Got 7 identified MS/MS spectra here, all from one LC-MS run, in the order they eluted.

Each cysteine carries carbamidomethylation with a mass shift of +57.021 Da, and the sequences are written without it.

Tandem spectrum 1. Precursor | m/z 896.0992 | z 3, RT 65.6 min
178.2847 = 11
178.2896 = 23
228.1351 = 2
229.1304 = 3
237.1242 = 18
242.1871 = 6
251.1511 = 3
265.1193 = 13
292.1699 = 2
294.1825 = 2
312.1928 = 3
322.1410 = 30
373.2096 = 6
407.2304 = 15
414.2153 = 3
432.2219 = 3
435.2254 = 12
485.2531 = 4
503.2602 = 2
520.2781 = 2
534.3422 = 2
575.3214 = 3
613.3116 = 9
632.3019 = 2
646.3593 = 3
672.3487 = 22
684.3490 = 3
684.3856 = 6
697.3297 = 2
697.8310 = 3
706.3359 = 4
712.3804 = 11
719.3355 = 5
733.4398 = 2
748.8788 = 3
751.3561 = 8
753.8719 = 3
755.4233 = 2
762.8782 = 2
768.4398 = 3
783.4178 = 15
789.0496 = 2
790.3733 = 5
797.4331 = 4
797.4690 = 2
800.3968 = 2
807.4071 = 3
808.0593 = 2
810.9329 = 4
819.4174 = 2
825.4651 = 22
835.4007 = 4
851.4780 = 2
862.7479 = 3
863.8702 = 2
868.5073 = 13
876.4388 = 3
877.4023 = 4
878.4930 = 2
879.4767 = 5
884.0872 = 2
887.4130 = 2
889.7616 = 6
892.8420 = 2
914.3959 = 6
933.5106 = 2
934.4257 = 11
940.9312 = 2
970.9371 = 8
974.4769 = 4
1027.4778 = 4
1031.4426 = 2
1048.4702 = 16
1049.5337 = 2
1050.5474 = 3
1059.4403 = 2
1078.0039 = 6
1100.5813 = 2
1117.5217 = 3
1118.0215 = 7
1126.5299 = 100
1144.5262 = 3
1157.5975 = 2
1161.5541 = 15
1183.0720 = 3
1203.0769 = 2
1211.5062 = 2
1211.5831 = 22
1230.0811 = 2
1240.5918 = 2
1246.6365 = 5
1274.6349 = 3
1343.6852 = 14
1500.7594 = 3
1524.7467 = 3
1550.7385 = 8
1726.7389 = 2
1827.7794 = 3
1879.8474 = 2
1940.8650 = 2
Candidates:
  TYGLPTLITNCSNNYGPYHFPEK (99%)
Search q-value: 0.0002
Peak assignments:
y19²⁺ 1126.53
b3 322.14
y21²⁺ 1211.58
a2 237.12
a4 407.23
b2 265.12
b4 435.23
y16²⁺ 970.94
y19-NH3²⁺ 1118.02
y15²⁺ 914.40
y3 373.21
y18²⁺ 1078.00
y8 974.48
y17²⁺ 1027.48
y20²⁺ 1183.07
y15 1827.78
internal LPT 312.19
y19-H2O²⁺ 1117.52
y4 520.28
y20³⁺ 789.05
y14 1726.74
internal LPT-H2O 294.18
y16 1940.87
y21-NH3²⁺ 1203.08
y21³⁺ 808.06
y14²⁺ 863.87
Apparently also in the isolation window: IEKDWYTLM(+15.99)NTIINGSASEADAAR, charge 3, m/z 895.77; its peaks: y4 432.22, y5 503.26, y6 632.30, y7 719.34, y8 790.37, b6 835.40, y9 877.40, y10 934.43, y11 1048.47, b8 1049.53, y12 1161.55, y13 1274.63, b12 1524.75

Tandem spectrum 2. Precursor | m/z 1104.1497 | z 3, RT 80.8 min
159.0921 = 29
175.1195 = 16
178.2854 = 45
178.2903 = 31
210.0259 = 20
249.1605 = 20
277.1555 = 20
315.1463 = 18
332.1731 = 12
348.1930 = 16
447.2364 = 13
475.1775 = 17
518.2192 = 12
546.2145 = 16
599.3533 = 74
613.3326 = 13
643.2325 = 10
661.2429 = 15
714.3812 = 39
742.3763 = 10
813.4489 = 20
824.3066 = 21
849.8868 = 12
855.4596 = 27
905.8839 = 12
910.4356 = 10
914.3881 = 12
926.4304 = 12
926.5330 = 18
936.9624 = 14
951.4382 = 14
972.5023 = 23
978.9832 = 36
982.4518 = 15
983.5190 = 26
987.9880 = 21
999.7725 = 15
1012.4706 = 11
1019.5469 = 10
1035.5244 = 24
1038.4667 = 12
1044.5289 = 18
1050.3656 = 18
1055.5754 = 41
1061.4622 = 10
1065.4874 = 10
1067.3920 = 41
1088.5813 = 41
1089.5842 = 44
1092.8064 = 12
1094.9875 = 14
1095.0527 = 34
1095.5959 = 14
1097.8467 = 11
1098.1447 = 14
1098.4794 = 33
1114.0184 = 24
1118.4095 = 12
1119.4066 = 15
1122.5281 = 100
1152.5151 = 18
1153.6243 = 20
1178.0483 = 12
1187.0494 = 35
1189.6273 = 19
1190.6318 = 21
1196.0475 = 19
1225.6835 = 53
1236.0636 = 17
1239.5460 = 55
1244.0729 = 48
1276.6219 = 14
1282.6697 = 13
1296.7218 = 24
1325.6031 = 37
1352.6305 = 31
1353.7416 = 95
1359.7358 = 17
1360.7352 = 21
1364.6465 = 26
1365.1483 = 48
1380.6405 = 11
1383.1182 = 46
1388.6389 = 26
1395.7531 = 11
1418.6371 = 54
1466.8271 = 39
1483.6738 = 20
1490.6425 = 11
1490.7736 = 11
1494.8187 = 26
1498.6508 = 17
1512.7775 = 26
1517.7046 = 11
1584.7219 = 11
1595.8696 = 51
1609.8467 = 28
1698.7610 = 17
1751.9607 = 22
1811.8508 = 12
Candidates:
  AGWCADYNEPTSFLNTMLSNSSMNTAHYK (99%)
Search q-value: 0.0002
Peak assignments:
y20²⁺ 1122.53
y11 1239.55
y25²⁺ 1418.64
y22²⁺ 1244.07
y24²⁺ 1383.12
b9 1067.39
y23²⁺ 1325.60
y21²⁺ 1187.05
prec-NH3³⁺ 1098.48
y12 1352.63
Imm-W 159.09
y20-NH3²⁺ 1114.02
b7 824.31
y13 1483.67
y10 1152.52
b3 315.15
b9-NH3 1050.37
y26²⁺ 1498.65
y15 1698.76
b4 475.18
internal SFL 348.19
b5 546.21
b6 661.24
y8 951.44
prec-H2O³⁺ 1098.14
y3 447.24
y15²⁺ 849.89
y16 1811.85
y9 1038.47
y21-H2O²⁺ 1178.05
a5 518.22
y14 1584.72
y19-NH3²⁺ 1065.49
y27³⁺ 1061.46
b6-H2O 643.23

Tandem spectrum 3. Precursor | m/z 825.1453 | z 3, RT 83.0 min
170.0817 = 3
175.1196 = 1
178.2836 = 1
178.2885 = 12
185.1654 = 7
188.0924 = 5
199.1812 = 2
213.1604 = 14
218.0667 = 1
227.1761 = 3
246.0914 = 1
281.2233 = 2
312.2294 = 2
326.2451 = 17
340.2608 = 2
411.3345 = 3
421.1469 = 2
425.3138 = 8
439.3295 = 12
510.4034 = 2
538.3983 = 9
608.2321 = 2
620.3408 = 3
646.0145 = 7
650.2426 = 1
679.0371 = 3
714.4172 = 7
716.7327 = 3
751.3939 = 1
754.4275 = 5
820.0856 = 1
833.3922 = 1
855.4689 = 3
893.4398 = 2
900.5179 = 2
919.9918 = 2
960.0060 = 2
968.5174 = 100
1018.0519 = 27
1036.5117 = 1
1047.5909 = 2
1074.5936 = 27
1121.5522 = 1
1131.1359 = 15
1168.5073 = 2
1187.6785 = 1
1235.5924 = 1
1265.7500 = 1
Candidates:
  VLIIVPETLQHQWLVEMLRR (90%)
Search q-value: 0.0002
Peak assignments:
y15²⁺ 968.52
y17²⁺ 1074.59
y16²⁺ 1018.05
b3 326.25
y18²⁺ 1131.14
b2 213.16
b4 439.33
b5 538.40
a2 185.17
y18³⁺ 754.43
a4 411.33
internal LI 227.18
y13²⁺ 855.47
y17³⁺ 716.73
internal LI-CO 199.18
y15-NH3²⁺ 960.01
internal LII 340.26
a5 510.40
y14²⁺ 919.99
y19²⁺ 1187.68
y1 175.12

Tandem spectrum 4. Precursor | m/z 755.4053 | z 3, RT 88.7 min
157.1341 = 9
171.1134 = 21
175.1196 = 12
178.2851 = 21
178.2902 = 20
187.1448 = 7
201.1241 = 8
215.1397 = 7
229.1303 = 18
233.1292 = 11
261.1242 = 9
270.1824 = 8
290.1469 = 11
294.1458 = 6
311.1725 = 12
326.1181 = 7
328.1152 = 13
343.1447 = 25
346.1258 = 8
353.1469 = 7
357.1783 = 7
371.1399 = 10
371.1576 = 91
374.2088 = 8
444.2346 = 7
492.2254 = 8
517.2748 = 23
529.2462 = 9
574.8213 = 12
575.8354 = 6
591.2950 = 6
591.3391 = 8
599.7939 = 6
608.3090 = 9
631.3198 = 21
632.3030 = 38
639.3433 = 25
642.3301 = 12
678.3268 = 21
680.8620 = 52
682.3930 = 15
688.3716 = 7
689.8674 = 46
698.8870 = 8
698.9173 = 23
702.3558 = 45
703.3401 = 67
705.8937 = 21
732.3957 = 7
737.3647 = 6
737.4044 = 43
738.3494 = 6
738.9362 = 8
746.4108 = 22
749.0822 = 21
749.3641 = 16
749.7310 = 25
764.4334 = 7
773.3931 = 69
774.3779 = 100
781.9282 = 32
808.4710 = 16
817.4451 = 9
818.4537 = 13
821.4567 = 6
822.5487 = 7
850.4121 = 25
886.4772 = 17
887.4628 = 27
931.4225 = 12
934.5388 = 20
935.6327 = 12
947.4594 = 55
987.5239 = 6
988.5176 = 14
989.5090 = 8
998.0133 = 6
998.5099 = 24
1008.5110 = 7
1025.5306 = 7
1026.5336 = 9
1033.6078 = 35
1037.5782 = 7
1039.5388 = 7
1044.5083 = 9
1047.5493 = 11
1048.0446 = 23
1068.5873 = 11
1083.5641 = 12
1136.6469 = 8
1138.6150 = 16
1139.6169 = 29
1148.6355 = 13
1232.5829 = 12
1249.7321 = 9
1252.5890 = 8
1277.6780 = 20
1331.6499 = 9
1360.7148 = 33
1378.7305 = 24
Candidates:
  VAVTELAHIVDETLAANNLDR (99%)
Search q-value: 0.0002
Peak assignments:
y7 773.39
b13-H2O²⁺ 680.86
b13²⁺ 689.87
y6 702.36
b14-H2O²⁺ 737.40
b10 1033.61
b13-H2O 1360.71
b15²⁺ 781.93
b12²⁺ 639.34
prec-NH3³⁺ 749.73
b13 1378.73
y4 517.27
y19²⁺ isotope 1048.04
b14²⁺ 746.41
b2 171.11
y5 631.32
b9 934.54
b12 1277.68
y8 886.48
b11 1148.64
internal DET-H2O 328.12
y1 175.12
b11²⁺ 574.82
y19²⁺ 1047.55
y2 290.15
b16²⁺ 817.45
b3 270.18
internal DET 346.13
y18-NH3²⁺ 989.51
y18²⁺ 998.01
y9 987.52
b8 821.46

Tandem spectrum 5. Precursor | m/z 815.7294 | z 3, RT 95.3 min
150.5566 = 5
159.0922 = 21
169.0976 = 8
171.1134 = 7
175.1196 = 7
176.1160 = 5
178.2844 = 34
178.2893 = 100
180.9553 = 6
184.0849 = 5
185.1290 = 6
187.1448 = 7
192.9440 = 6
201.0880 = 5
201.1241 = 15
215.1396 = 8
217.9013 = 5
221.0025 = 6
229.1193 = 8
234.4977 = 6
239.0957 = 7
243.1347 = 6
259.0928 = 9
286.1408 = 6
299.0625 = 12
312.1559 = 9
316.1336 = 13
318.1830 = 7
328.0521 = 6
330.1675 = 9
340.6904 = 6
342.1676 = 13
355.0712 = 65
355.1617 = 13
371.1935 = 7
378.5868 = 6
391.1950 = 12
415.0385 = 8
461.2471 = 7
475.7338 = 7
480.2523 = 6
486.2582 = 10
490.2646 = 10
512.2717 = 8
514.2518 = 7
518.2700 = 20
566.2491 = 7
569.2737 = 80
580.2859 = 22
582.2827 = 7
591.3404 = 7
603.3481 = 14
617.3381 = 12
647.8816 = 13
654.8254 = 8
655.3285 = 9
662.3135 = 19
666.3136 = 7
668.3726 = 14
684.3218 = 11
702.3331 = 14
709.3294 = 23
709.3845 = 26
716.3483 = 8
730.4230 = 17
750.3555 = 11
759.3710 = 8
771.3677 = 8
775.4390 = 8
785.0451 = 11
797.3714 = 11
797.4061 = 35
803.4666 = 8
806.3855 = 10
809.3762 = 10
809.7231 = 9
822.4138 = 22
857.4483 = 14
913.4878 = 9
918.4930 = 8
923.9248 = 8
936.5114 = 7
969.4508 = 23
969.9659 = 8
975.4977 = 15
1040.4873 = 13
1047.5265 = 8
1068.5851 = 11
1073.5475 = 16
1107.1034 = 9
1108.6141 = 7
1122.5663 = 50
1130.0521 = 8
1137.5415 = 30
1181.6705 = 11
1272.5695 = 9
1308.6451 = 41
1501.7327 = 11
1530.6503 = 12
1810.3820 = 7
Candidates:
  DIVYFHSLFWPAM(+15.99)LEGSNFR (99%)
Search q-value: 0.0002
Peak assignments:
y10²⁺ 569.27
b9 1122.57
b10 1308.65
y10 1137.54
y8 969.45
y6 709.33
y5 580.29
y7 822.41
Imm-W 159.09
y11²⁺ 662.31
y10-CH4SO 1073.55
b8 975.50
a2 201.12
y9 1040.49
internal PAM(+15.99) 316.13
b10²⁺ isotope 655.33
prec-H2O³⁺ 809.72
b2 229.12
b10²⁺ 654.83
y1 175.12

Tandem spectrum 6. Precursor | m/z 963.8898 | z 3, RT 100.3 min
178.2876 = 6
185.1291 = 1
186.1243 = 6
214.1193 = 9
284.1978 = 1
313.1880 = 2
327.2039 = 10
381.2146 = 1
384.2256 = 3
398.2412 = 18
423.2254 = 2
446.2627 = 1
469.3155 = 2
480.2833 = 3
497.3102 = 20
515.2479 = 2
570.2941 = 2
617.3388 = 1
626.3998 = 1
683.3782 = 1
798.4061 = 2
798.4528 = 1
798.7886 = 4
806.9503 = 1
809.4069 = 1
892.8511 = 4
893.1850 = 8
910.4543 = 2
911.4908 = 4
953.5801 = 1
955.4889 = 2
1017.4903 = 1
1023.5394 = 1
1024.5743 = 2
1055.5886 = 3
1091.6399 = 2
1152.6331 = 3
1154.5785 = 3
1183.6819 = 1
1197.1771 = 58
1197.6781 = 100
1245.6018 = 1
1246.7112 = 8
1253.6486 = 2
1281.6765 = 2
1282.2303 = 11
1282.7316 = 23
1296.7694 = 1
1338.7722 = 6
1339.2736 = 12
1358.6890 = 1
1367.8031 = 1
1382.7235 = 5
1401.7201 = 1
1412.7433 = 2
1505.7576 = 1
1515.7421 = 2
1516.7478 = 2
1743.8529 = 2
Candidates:
  NVIAVPDSLTSQLLAALKPLIDQGGLSR (90%)
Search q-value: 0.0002
Peak assignments:
y23²⁺ isotope 1197.68
y23²⁺ 1197.18
y25²⁺ isotope 1282.73
b5 497.31
b4 398.24
y26²⁺ isotope 1339.27
y25²⁺ 1282.23
b3 327.20
b2 214.12
y24²⁺ 1246.71
y26³⁺ isotope 893.19
y26²⁺ 1338.77
a2 186.12
y26³⁺ 892.85
y10 1055.59
b5-NH3 480.28
a5 469.32
y8²⁺ 423.23
internal IA 185.13
internal VIA 284.20
y6 617.34
y13 1367.80
y11 1183.68
b4-NH3 381.21
y12 1296.77

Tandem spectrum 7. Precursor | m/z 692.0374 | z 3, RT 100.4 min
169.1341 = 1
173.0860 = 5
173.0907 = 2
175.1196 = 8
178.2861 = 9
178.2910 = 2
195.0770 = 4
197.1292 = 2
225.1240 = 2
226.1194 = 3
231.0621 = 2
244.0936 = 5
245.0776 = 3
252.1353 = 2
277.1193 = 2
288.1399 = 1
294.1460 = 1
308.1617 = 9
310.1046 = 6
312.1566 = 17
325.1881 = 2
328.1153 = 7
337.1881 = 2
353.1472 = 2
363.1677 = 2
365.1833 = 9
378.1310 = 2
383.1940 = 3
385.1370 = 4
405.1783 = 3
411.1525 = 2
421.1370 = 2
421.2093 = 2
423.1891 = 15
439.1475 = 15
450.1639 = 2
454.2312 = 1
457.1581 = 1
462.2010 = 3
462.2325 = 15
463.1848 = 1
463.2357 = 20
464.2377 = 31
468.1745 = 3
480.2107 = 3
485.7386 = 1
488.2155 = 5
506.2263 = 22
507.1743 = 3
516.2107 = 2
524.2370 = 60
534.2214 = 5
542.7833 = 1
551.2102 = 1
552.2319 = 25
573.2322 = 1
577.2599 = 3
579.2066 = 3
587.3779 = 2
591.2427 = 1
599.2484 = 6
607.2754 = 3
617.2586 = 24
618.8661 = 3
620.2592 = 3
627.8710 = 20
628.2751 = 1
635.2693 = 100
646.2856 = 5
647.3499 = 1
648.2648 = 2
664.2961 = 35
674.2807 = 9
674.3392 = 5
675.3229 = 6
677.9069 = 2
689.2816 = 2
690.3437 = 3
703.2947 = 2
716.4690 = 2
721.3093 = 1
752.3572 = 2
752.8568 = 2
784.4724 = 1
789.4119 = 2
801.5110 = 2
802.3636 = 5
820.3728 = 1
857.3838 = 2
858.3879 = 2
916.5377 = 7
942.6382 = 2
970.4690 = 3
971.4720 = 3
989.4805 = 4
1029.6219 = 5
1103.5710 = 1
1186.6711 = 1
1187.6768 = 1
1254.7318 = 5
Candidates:
  DDFEITVPQIDTLVEIVK (90%)
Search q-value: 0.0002
Peak assignments:
y11²⁺ 627.87
y8 916.54
y9 1029.62
b7-H2O 802.36
y11 1254.73
b4 507.17
b5 620.26
y11-H2O²⁺ 618.87
b3 378.13
y7 801.51
b2 231.06
b6-H2O 703.29
y5 587.38
y14²⁺ 784.47
b7 820.37
b6 721.31

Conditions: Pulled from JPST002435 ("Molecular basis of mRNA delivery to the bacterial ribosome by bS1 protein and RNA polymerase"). Organism(s): Escherichia coli. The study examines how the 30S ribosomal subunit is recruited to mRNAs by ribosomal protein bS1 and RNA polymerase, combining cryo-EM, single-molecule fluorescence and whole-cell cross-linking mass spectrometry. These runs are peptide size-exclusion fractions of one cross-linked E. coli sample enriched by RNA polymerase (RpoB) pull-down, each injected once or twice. Conditions of this sample: fraction: peptide SEC fraction 8. The proteins underwent trypsin digestion. Precursors were fragmented using HCD; instrument: Orbitrap Fusion Lumos.